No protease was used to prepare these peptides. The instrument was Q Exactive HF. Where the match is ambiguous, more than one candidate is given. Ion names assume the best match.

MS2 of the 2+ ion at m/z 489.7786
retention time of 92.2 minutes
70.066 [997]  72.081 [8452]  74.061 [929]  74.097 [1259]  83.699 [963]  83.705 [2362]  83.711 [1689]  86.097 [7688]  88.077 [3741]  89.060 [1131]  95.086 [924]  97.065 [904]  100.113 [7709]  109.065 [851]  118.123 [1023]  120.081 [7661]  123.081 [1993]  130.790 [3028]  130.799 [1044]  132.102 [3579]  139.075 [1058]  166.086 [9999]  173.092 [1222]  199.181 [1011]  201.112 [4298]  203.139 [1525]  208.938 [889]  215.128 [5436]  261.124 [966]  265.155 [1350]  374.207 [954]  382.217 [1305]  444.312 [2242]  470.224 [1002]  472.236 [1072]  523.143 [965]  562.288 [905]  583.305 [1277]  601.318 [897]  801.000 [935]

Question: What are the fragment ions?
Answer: 132.102 -> y1+ +L, 203.139 -> y2+ +A, 261.124 -> b2+ +PY, 374.207 -> b3+ +L, 562.288 -> b5+ +TS, 70.066 -> imm P, 74.061 -> imm T, 86.097 -> imm L/I

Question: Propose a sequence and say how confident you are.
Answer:
1. PYLTSITAL (98%)

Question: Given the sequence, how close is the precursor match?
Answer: Calculation gives m/z 489.7790, hence an error of -0.7 ppm.

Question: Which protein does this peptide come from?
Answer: Microtubule-associated protein 1A (MAP1A, P78559), residues 242 to 250.